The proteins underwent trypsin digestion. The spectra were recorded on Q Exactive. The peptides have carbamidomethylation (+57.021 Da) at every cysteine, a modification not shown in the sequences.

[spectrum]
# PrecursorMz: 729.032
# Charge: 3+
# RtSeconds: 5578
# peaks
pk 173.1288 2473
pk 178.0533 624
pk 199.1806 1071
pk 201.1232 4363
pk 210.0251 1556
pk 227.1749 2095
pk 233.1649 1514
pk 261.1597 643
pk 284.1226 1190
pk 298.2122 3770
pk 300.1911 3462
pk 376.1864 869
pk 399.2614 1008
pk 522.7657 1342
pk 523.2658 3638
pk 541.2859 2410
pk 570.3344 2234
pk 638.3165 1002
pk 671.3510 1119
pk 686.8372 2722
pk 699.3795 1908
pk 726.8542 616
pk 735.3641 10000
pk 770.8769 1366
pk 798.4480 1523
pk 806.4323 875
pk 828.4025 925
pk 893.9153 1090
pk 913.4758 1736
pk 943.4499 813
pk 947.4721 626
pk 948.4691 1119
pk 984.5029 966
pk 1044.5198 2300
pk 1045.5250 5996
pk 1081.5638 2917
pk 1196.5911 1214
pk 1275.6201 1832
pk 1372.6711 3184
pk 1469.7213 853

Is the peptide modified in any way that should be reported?
None to report.

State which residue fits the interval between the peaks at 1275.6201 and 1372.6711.
Here the gap is 97.0510, a match for proline (P) with its residue mass of 97.0528.

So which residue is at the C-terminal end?
Lysine [K].

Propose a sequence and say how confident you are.
SLVVMDAPPPQEDCRPFVK 0.99

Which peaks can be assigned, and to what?
mz,ion
806.4323,y6
1275.6201,y10
638.3165,y10^2
1372.6711,y11
686.8372,y11^2
1469.7213,y12
735.3641,y12^2
770.8769,y13^2
828.4025,y14^2
893.9153,y15^2
943.4499,y16^2
201.1232,b2
300.1911,b3
399.2614,b4
726.8542,y12-NH3^2
173.1288,a2
284.1226,int(DAP)

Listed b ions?
b2, b3 and b4.

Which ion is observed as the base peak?
m/z: 735.3641 | Ion: y12^2 | Description: the last 12 residues (PPPQEDCRPFVK), charge 2+

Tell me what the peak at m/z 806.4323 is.
m/z 806.4323 is y6: the last 6 residues (CRPFVK), charge 1+.

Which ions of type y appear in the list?
y6, y10, y11, y12, y13, y14, y15 and y16.